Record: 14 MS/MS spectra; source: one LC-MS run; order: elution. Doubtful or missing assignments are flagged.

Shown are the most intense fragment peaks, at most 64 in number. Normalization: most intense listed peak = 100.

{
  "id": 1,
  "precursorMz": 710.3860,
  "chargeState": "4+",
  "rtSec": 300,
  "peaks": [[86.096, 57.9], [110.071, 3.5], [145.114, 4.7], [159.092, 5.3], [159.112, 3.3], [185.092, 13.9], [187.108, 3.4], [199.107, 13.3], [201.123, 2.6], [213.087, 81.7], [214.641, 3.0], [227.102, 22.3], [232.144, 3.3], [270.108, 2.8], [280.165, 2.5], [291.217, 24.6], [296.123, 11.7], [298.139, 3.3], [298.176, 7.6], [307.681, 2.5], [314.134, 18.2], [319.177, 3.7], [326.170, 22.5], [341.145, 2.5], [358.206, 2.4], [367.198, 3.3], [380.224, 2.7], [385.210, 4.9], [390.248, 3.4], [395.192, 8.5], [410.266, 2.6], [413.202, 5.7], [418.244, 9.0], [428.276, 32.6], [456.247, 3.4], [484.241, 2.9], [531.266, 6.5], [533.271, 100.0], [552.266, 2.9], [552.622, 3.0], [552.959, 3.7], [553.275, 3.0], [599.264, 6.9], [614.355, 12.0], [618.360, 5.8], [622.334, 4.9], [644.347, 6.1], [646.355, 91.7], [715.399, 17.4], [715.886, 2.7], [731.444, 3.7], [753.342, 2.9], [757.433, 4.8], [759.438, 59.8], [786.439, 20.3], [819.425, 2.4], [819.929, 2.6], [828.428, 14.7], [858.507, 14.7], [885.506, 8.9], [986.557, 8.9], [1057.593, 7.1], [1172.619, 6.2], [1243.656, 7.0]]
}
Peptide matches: {"[iTRAQ4plex]-SSVDILVPDLPESVADATVATWHK[iTRAQ4plex]": "99%"}
Calculated monoisotopic mass: 2837.5055 Da
Cleavages seen: 18 of 23
Residues the ladder does not order: P8-L10, P11-V14
Assigned peaks:
86.096 L/I immonium
110.071 H immonium
159.092 W immonium
159.112 internal-SV-CO
185.092 internal-PD-CO
187.108 internal-SV
199.107 internal-PE-CO
201.123 internal-TV
213.087 internal-PD
214.641 y2^2+
227.102 internal-PE
232.144 b1
291.217 y1
296.123 internal-PES-H2O
307.681 y3^2+
314.134 internal-PES
319.177 b2
326.170 internal-PDL
358.206 y4^2+
385.210 y5-NH3^2+
390.248 a3
410.266 y2-H2O
413.202 internal-PESV
418.244 b3
428.276 y2
484.241 internal-PESVA
533.271 b4
552.266 internal-PDLPE
552.622 y14^3+
552.959 y14^3+ isotope
614.355 y3
618.360 a5
622.334 y10^2+
646.355 b5
715.399 y4
731.444 a6
759.438 b6
786.439 y5
819.425 y14-H2O^2+
819.929 y14-NH3^2+
828.428 y14^2+
858.507 b7
885.506 y6
986.557 y7
1057.593 y8
1172.619 y9
1243.656 y10

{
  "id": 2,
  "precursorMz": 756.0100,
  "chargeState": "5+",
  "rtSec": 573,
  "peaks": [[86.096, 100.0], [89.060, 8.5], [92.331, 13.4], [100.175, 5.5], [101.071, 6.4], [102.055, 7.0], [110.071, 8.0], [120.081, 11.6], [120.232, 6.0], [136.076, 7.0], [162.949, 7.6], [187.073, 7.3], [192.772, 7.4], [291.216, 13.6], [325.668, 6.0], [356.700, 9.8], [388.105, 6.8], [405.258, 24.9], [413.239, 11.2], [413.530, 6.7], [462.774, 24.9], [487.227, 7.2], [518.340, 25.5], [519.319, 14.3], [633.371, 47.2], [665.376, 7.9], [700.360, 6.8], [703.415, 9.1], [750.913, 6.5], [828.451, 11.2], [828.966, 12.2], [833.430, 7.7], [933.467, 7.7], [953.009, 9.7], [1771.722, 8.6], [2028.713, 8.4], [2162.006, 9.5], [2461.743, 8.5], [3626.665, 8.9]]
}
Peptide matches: {"[iTRAQ4plex]-IYPHGLVLLDLQSYDGDAQGK[iTRAQ4plex]EEIDSILNK[iTRAQ4plex]": "90%"}
Calculated monoisotopic mass: 3775.0045 Da
Cleavages seen: 9 of 29
Residues the ladder does not order: I1-G5, L9-D10, L11-D15, G16-I27
Assigned peaks:
86.096 L/I immonium
101.071 Q immonium
102.055 E immonium
110.071 H immonium
136.076 Y immonium
291.216 y1
356.700 b5^2+
405.258 y2
413.239 b6^2+
462.774 b7^2+
518.340 y3
519.319 b8^2+
633.371 b10^2+
953.009 y15^2+

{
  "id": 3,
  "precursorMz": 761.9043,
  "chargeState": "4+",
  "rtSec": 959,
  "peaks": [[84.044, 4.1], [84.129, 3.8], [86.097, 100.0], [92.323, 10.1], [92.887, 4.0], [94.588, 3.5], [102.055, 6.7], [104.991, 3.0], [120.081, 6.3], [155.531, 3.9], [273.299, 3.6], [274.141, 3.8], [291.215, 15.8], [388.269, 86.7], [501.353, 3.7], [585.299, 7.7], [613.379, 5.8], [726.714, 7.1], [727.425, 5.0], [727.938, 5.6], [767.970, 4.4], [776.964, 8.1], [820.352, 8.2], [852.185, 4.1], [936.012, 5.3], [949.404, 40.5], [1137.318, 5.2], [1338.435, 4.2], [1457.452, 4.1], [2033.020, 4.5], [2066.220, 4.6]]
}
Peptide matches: {"[iTRAQ4plex]-IC[Carbamidomethyl]EDSAEILDSDVLDRPLNIMIPK[iTRAQ4plex]": "90%"}
Calculated monoisotopic mass: 3043.5813 Da
Cleavages seen: 8 of 23
Residues the ladder does not order: I1-A6, I8-D12, L14-D15, R16-M21
Assigned peaks:
84.044 E-H2O immonium
86.097 L/I immonium
102.055 E immonium
291.215 y1
388.269 y2
501.353 y3
613.379 y9^2+
727.425 y11^2+
767.970 y12-H2O^2+
776.964 y12^2+
820.352 b6
949.404 b7

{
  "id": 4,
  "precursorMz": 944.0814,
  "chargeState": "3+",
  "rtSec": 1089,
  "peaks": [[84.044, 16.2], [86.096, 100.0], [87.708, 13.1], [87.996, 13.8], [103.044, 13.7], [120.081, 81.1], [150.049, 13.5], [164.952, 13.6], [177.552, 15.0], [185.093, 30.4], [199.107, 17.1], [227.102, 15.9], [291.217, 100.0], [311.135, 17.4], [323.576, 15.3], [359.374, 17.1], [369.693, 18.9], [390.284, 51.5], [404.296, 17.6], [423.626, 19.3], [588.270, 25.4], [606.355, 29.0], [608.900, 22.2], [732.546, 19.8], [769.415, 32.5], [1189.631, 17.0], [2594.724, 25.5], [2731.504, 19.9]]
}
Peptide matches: {"[Acetyl]-AASGESGTSGGGGSTEEAFMTFYSEVK[iTRAQ4plex]": "60%", "something else": "40%"}
Assigned peaks:
84.044 E-H2O immonium
120.081 F immonium
185.093 b2
291.217 y1
311.135 b4-H2O
390.284 y2
606.355 y4
769.415 y5

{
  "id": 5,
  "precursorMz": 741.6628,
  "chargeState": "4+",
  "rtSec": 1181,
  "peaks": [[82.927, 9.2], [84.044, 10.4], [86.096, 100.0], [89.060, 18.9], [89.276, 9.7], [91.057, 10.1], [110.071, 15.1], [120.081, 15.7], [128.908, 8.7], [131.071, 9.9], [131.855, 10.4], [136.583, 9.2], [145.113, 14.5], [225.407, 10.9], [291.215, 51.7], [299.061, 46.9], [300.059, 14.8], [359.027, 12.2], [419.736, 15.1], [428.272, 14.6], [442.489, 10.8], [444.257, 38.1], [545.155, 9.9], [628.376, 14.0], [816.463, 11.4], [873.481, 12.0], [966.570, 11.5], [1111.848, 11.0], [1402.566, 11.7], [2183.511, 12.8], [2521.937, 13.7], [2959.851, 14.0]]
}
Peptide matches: {"[iTRAQ4plex]-IGEIATGSPVSTELGHVLIEISSTHK[iTRAQ4plex]": "60%", "something else": "40%"}
Assigned peaks:
84.044 E-H2O immonium
86.096 L/I immonium
110.071 H immonium
291.215 y1
428.272 y2
444.257 b3
628.376 b5
816.463 y6
873.481 b8

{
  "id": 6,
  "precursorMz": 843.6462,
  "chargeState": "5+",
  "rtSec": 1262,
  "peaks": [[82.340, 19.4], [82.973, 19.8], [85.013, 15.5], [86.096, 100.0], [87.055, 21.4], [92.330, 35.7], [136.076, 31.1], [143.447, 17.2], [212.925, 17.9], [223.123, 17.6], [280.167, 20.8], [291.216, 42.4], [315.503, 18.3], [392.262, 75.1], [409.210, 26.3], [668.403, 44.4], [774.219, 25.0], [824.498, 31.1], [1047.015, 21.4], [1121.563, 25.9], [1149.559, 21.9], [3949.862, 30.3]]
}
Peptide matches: {"[iTRAQ4plex]-REDYFGITNLVEHPAQLNPPVDNDTPVTLGVYLTK[iTRAQ4plex]": "60%", "something else": "40%"}
Assigned peaks:
86.096 L/I immonium
87.055 N immonium
136.076 Y immonium
291.216 y1
392.262 y2
409.210 internal-PPVD
668.403 y4
824.498 y6
1121.563 b18^2+

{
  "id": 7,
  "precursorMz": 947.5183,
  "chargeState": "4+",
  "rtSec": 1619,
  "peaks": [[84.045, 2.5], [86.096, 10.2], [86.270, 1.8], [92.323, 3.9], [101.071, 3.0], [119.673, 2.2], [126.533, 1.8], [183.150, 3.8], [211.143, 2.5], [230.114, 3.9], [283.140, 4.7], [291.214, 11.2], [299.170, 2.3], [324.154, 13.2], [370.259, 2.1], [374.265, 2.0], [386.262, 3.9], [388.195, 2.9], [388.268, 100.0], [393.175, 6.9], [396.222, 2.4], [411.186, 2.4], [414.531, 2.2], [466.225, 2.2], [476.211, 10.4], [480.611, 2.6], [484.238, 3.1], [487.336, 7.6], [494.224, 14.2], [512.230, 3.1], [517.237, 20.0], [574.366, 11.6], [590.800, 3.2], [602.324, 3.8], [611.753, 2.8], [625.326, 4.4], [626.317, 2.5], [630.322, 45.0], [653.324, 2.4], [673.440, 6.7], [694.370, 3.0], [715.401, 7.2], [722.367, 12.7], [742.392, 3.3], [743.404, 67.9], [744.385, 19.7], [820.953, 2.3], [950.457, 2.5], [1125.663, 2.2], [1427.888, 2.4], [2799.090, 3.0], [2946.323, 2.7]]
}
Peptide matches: {"[iTRAQ4plex]-GGEELLPPESTPIPANLSQNLEAAAATQVAVSVPK[iTRAQ4plex]": "90%"}
Calculated monoisotopic mass: 3786.0295 Da
Cleavages seen: 9 of 34
Residues the ladder does not order: G1-E3, P7-A30
Assigned peaks:
84.045 E-H2O immonium
86.096 L/I immonium
101.071 Q immonium
183.150 internal-LP-CO
211.143 internal-LP
230.114 internal-TQ
283.140 internal-PAN
291.214 y1
299.170 internal-ANL
324.154 internal-PPE
370.259 y2-H2O
388.195 b3
388.268 y2
396.222 internal-IPAN
411.186 internal-PPES
487.336 y3
517.237 b4
574.366 y4
602.324 a5
630.322 b5
673.440 y5
743.404 b6
1125.663 y10-H2O

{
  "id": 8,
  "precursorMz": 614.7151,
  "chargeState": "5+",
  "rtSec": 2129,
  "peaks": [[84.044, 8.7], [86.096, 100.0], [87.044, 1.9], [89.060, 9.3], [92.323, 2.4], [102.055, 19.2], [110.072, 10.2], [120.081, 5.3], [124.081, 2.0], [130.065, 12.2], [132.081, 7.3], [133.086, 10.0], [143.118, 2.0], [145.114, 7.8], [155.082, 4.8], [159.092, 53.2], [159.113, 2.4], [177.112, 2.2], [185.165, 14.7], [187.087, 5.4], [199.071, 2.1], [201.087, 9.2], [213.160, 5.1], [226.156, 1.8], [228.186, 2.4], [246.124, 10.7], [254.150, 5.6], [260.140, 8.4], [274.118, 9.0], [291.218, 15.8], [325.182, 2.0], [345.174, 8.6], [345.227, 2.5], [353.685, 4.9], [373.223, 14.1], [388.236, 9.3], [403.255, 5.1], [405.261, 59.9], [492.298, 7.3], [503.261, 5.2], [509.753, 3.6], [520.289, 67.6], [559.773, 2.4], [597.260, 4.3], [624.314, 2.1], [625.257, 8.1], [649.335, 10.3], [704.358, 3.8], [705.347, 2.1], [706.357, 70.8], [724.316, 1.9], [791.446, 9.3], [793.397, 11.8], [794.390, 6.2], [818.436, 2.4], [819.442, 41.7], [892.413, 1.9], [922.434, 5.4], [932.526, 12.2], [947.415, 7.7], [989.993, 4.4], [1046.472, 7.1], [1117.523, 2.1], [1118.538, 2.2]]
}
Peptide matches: {"[iTRAQ4plex]-DLFEGLLVSDLDGHPAPGVAESWDNK[iTRAQ4plex]": "90%"}
Calculated monoisotopic mass: 3068.5335 Da
Cleavages seen: 12 of 25
Residues the ladder does not order: V8-A20, W23-D24
Assigned peaks:
84.044 E-H2O immonium
86.096 L/I immonium
102.055 E immonium
110.072 H immonium
120.081 F immonium
155.082 internal-PG
159.092 W immonium
185.165 internal-LV-CO
201.087 internal-AE
213.160 internal-LV
246.124 internal-SW-CO
254.150 internal-PGV
260.140 b1
274.118 internal-SW
291.218 y1
345.174 y4-NH3^2+
345.227 a2
353.685 y4^2+
373.223 b2
388.236 y2-NH3
405.261 y2
492.298 a3
503.261 y3-NH3
520.289 b3
649.335 b4
706.357 b5
791.446 a6
793.397 y5
819.442 b6
922.434 y6
932.526 b7

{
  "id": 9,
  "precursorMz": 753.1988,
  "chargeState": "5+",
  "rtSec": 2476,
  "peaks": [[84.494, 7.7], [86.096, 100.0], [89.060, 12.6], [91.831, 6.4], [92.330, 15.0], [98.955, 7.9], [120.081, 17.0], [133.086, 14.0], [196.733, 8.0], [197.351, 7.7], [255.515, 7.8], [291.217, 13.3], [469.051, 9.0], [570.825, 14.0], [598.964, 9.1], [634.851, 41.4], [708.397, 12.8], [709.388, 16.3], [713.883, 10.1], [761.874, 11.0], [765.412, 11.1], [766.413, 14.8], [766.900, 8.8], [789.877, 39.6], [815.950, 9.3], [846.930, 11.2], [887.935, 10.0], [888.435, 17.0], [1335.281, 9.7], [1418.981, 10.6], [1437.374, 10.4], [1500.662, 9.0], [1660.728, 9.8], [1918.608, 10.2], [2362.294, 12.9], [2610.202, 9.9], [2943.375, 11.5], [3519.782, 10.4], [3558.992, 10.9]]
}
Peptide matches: {"[iTRAQ4plex]-ELEETIRPYDMGITLLDVNFQAARPPEEVK[iTRAQ4plex]": "60%", "something else": "40%"}
Assigned peaks:
86.096 L/I immonium
120.081 F immonium
291.217 y1
570.825 y9^2+
634.851 y10^2+
708.397 y11^2+
765.412 y12^2+
789.877 b12^2+
887.935 b14-H2O^2+
888.435 b14-NH3^2+

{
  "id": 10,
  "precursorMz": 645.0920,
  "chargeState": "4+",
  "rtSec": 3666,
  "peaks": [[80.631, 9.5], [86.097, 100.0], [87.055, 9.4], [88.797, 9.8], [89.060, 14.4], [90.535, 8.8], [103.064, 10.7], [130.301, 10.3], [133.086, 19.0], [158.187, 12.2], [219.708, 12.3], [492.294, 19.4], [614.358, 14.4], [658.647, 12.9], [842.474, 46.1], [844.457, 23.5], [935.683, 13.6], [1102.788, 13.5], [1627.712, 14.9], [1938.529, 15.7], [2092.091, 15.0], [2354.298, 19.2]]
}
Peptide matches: {"[iTRAQ4plex]-ILGADLDVVMSLNNLDEESNK[iTRAQ4plex]": "60%", "something else": "40%"}
Assigned peaks:
86.097 L/I immonium
87.055 N immonium
492.294 y3
614.358 b5
842.474 b7

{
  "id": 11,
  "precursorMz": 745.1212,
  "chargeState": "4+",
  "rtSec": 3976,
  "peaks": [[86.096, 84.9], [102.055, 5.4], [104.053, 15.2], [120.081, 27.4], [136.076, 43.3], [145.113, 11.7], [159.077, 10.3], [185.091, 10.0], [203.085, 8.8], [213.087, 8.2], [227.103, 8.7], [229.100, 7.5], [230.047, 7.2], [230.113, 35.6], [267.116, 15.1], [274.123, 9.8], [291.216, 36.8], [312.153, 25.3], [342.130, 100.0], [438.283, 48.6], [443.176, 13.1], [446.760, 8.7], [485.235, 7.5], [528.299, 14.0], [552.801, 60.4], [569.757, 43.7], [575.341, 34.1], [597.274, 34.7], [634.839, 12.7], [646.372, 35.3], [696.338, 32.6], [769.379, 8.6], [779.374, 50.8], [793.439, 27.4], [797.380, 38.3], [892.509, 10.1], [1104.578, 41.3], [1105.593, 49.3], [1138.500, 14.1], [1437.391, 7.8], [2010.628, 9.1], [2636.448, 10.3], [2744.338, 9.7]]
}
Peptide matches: {"[iTRAQ4plex]-HGEEVTPEDVLSAAMYPDVFAHFK[iTRAQ4plex]": "90%"}
Calculated monoisotopic mass: 2976.4571 Da
Cleavages seen: 11 of 23
Residues the ladder does not order: H1-E4, P7-D9, V10-Y16, P17-D18
Assigned peaks:
86.096 L/I immonium
102.055 E immonium
104.053 M immonium
120.081 F immonium
136.076 Y immonium
159.077 internal-SA
185.091 internal-PD-CO
203.085 internal-AM
213.087 internal-PD
227.103 internal-PE
230.113 internal-SAA
291.216 y1
312.153 internal-PDV
342.130 internal-PED
438.283 y2
443.176 internal-TPED
446.760 y6^2+
552.801 y8^2+
569.757 b9^2+
575.341 y3
597.274 b4
646.372 y4
696.338 b5
779.374 b6-H2O
793.439 y5
797.380 b6
892.509 y6
1104.578 y8
1138.500 b9

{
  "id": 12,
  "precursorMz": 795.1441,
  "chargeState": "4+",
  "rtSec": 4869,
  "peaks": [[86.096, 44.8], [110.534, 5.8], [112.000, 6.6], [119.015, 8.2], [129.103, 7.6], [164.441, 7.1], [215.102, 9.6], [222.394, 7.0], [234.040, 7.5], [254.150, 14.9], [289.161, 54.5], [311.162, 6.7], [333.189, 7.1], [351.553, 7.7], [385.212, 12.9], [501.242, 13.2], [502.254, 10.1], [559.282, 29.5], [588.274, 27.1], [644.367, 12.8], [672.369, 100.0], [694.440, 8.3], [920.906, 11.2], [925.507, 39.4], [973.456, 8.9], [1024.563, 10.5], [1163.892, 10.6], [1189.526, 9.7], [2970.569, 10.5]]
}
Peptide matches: {"[iTRAQ4plex]-LEDGLPVGVVDVVEGLDGC[Carbamidomethyl]HSANISPDNR": "90%"}
Calculated monoisotopic mass: 3176.5530 Da
Cleavages seen: 10 of 28
Residues the ladder does not order: L1-D3, P6-G8, V10-V12, V13-H20, S21-I24, P26-D27, N28-R29
Assigned peaks:
86.096 L/I immonium
215.102 internal-VD
254.150 internal-PVG
289.161 y2
501.242 y4
502.254 b3
559.282 b4
588.274 y5
644.367 a5
672.369 b5
920.906 y17^2+
925.507 b8
973.456 y9
1024.563 b9

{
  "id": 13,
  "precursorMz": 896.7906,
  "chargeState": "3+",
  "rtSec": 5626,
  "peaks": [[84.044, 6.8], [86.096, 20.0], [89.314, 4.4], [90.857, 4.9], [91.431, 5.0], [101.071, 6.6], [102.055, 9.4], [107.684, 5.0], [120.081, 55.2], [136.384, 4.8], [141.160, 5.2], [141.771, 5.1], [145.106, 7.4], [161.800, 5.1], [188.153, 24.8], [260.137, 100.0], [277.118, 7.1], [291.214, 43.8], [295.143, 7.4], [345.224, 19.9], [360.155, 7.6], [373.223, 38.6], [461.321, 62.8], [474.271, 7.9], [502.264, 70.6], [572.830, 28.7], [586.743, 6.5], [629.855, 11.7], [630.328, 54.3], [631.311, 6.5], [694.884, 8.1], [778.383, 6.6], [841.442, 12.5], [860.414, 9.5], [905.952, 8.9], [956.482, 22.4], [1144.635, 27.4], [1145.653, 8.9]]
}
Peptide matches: {"[iTRAQ4plex]-DIEQFTEFFENPAFRPDGLK[iTRAQ4plex]": "99%"}
Calculated monoisotopic mass: 2687.3475 Da
Cleavages seen: 11 of 19
Residues the ladder does not order: F8-E10, P12-D17, G18-L19
Assigned peaks:
84.044 E-H2O immonium
86.096 L/I immonium
101.071 Q immonium
102.055 E immonium
120.081 F immonium
260.137 b1
277.118 internal-EF
291.214 y1
295.143 internal-FF
345.224 a2
373.223 b2
461.321 y3
474.271 a3
502.264 b3
572.830 y9^2+
629.855 y10^2+
630.328 b4
841.442 y13^2+
860.414 b6-H2O
905.952 y14^2+
956.482 y15^2+

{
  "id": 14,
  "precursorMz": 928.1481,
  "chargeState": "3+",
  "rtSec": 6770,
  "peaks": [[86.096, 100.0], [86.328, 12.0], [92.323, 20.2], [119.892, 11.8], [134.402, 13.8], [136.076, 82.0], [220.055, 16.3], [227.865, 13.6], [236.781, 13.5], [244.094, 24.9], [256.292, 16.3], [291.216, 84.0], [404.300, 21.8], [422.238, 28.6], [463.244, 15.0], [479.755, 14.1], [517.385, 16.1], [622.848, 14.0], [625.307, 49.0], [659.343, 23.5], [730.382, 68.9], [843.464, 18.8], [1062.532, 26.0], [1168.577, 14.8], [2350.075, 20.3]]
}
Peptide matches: {"[iTRAQ4plex]-AEISNAIDQYVTGTIGEDEDLIK[iTRAQ4plex]": "90%"}
Calculated monoisotopic mass: 2781.4164 Da
Cleavages seen: 7 of 22
Residues the ladder does not order: A1-N5, D8-I15, G16-D20
Assigned peaks:
86.096 L/I immonium
136.076 Y immonium
244.094 internal-DQ
291.216 y1
404.300 y2
517.385 y3
659.343 b5
730.382 b6
843.464 b7
1062.532 y8

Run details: Proteolytic enzyme: trypsin.